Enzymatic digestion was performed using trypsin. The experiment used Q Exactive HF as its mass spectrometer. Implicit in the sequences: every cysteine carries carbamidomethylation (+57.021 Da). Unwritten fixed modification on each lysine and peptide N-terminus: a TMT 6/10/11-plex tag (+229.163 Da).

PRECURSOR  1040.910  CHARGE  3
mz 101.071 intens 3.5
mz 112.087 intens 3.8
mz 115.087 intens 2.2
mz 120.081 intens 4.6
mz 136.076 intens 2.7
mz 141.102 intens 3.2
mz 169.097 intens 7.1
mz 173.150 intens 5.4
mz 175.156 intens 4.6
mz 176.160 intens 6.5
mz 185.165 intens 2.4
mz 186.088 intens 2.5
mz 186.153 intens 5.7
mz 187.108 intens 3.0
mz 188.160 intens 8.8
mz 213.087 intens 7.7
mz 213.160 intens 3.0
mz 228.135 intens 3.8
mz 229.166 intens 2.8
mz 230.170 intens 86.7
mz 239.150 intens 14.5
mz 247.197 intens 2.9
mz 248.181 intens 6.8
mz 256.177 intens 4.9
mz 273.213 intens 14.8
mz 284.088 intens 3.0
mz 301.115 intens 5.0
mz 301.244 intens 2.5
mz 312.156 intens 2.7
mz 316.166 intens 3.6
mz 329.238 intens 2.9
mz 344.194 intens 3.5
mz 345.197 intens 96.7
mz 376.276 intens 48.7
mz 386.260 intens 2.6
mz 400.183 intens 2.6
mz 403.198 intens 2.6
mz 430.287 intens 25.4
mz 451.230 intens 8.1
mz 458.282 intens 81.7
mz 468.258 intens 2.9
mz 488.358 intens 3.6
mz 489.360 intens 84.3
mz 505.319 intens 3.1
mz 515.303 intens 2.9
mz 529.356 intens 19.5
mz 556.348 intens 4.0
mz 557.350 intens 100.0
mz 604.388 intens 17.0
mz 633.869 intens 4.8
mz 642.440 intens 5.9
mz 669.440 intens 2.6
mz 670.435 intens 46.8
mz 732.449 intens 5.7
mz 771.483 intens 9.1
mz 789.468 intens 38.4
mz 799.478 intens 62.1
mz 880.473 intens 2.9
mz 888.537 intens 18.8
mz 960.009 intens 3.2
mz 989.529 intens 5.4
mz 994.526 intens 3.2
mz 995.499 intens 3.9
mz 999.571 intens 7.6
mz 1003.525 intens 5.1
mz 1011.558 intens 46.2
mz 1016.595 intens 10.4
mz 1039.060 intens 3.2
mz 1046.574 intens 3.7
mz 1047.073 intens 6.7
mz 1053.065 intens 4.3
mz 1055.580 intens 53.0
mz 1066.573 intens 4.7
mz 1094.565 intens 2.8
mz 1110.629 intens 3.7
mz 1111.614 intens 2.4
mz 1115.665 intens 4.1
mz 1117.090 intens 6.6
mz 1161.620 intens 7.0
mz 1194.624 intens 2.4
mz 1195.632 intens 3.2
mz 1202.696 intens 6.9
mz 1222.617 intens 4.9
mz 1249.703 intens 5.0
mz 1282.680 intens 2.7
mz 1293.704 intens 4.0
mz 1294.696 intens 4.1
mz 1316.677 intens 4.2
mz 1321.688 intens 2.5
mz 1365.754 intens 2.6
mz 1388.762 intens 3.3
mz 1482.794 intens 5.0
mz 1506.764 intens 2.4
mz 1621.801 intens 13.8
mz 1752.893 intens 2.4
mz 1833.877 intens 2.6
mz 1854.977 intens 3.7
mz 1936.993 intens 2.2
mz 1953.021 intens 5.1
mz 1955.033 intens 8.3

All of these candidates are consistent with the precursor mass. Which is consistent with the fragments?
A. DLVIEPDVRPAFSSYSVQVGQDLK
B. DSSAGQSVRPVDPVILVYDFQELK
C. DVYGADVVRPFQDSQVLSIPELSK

Chosen: A (DLVIEPDVRPAFSSYSVQVGQDLK).

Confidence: 0.99
Peak identities:
mz,ion
101.071,immonium Q
112.087,immonium R-NH3
120.081,immonium F
136.076,immonium Y
141.102,int. PA-CO
169.097,int. PA
185.165,int. LV-CO
186.088,int. GQ
187.108,int. SV
213.087,int. PD
213.160,int. LV
228.135,int. VQ
230.170,whole tag
256.177,int. VR
301.115,int. GQD
312.156,int. PDV
316.166,int. PAF
345.197,b1
376.276,y1
400.183,int. VGQD
403.198,int. PAFS
430.287,a2
458.282,b2
468.258,int. PDVR
489.360,y2
529.356,a3
557.350,b3
604.388,y3
633.869,b9^2
642.440,a4
670.435,b4
732.449,y4
771.483,a5
789.468,y5
799.478,b5
888.537,y6
960.009,b15^2
994.526,b16-H2O^2
999.571,y7-NH3
1003.525,b16^2
1011.558,b7
1016.595,y7
1046.574,y17-H2O^2
1047.073,y17-NH3^2
1053.065,b17^2
1055.580,y17^2
1110.629,b8
1115.665,y8
1117.090,b18^2
1161.620,y19^2
1202.696,y9
1249.703,b9-NH3
1282.680,y21^2
1316.677,b22^2
1365.754,y10
1388.762,y23^2
1854.977,y15